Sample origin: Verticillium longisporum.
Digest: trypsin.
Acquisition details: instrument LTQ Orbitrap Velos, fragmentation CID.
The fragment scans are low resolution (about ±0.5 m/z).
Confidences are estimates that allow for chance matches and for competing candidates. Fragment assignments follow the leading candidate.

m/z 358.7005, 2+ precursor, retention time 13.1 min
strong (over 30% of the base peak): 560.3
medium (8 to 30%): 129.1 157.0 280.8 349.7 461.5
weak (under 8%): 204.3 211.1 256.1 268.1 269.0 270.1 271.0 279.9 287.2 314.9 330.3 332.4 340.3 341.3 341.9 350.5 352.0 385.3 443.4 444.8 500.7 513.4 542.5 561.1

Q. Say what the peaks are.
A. y2+ (204.3), y3+ (332.4), y4+ (461.5), y5+ (560.3), y5++ (280.8), b2+ (157.0), b3+ (256.1), b4+ (385.3), a2+ or y1-H2O+ (129.1), precursor-H2O++ (349.7), y5+ isotope (561.1)

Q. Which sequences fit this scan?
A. GVVEQGK
Posterior probability: 0.99

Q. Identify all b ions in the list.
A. b2, b3 and b4.

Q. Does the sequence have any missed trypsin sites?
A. No.

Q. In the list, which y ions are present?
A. y2, y3, y4 and y5.

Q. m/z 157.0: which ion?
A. The ion observed at m/z 157.0 is b2+. It represents the first 2 residues (GV), charge 1+.